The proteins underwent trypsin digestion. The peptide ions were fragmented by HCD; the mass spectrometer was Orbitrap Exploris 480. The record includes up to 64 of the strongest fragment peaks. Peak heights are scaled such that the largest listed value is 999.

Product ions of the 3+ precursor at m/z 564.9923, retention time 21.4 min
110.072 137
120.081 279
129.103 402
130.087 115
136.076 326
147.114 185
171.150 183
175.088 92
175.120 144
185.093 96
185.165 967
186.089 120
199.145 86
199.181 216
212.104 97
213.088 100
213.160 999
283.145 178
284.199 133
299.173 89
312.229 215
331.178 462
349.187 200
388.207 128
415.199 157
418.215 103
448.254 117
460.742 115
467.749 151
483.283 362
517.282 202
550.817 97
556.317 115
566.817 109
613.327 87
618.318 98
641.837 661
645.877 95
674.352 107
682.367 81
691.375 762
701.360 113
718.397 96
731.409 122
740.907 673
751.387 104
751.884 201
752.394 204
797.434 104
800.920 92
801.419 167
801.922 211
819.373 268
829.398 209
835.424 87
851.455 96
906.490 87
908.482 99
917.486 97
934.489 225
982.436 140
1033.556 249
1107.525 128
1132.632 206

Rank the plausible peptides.
  VLVVGGGGREHALVW(ox)K (confidence 90%)

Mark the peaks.
immonium H 110.072 | y1-H2O 129.103 | y1-NH3 130.087 | y1 147.114 | VV-CO internal 171.150 | a2 185.165 | VV internal 199.145 | b2 213.160 | ALV internal 284.199 | b3 312.229 | y2-H2O 331.178 | y2 349.187 | y3 448.254 | b12++ 566.817 | y11++ 613.327 | y12++ 641.837 | y13-H2O++ 682.367 | y13++ 691.375 | y14++ 740.907 | b12 1132.632

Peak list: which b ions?
b2, b3 and b12.

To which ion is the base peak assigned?
mz=213.160; ion=b2; description=the first 2 residues (VL), charge 1+

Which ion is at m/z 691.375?
The peak at m/z 691.375 is the ion y13++, which here means the last 13 residues (VGGGGREHALVWK), charge 2+.